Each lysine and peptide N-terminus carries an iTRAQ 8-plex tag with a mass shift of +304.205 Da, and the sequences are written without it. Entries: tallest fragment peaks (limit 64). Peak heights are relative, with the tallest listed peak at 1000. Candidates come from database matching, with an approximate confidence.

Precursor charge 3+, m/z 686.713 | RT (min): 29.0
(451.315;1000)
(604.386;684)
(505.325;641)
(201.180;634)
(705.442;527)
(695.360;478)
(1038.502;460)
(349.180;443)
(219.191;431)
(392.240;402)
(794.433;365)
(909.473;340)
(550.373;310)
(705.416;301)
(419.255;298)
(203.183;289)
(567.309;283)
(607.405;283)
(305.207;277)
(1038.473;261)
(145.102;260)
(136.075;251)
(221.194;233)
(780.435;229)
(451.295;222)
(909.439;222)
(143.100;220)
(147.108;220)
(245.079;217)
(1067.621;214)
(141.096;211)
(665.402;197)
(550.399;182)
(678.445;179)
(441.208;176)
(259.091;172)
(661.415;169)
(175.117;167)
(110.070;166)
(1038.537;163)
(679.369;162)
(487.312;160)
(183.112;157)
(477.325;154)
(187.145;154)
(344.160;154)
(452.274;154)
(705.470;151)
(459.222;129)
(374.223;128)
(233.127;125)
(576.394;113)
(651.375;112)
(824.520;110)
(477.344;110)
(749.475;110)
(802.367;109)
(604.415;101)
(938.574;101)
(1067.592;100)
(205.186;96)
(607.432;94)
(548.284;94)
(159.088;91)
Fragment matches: y1 451.315, y3 607.405, y4 678.445, y5 749.475, b1 452.274, b2 567.309, b3 695.360, b4 794.433, b5 909.473, b6 1038.502, y4-NH3 661.415
Peptide call: FDQVDEVTAAAGVK - 0.99
Formula: C77[13C]14H148N22[15N]2O29
Calculated mass: 2057.1254 Da
Share of listed intensity explained: 24%
Bond coverage: 10 of 13
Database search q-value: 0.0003
Source protein: Probable translation initiation factor IF-2 (infB, A0A097QVH0)
Location: 298-311
Neutral mass: 2057.117 Da

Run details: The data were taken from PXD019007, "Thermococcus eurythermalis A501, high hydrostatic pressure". The sample was taken from Thermococcus eurythermalis. The sample: strain: A501; material: cells; medium: Thermococcales rich medium; genome: CP008887-CP008888. Protein cleavage by trypsin. Acquisition was done on TripleTOF 5600.